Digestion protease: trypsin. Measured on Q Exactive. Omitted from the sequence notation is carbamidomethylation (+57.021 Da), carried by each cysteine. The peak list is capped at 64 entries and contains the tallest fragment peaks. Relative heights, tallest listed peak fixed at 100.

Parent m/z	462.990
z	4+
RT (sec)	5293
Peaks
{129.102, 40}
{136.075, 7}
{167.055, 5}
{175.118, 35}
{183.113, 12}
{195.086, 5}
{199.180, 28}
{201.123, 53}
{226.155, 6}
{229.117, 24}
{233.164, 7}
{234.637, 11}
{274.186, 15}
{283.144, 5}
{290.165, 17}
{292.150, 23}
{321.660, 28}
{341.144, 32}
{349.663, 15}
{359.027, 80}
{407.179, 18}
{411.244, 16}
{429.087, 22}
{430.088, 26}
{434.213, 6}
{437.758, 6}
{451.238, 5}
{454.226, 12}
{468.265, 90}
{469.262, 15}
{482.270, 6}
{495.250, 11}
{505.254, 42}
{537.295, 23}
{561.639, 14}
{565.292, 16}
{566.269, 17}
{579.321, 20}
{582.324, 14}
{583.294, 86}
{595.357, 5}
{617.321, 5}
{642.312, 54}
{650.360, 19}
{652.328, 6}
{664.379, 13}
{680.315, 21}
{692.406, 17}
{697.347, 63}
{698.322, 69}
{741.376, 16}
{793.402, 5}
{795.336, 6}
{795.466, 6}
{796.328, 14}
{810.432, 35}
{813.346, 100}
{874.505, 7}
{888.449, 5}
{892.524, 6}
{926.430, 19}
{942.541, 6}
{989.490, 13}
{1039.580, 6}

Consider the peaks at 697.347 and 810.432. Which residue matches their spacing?
Gap of 113.085 observed, consistent with residue mass 113.084 for leucine or isoleucine (L/I).

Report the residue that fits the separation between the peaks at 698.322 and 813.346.
The gap is 115.024, which matches aspartate (D), residue mass 115.027.

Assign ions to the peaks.
175.12 y1, 195.09 int. GH, 201.12 a2, 226.16 int. KP, 229.12 b2, 234.64 y4++, 274.19 y2, 292.15 y5++, 341.14 int. PEN, 349.66 y6++, 407.18 y7++, 411.24 y3, 451.24 y4-NH3, 454.23 int. PENI, 468.27 y4, 565.29 b5-H2O, 566.27 y5-NH3, 583.29 y5, 680.32 b6-NH3, 697.35 b6, 698.32 y6, 793.40 b7-NH3, 795.34 y7-H2O, 796.33 y7-NH3, 810.43 b7, 813.35 y7, 926.43 y8

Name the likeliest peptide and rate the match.
DLKPENILLDDN[Deamidated]GHVR
Chance of being right: 99%

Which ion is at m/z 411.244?
The signal at m/z 411.244 is annotated y3: the last 3 residues (HVR), charge 1+.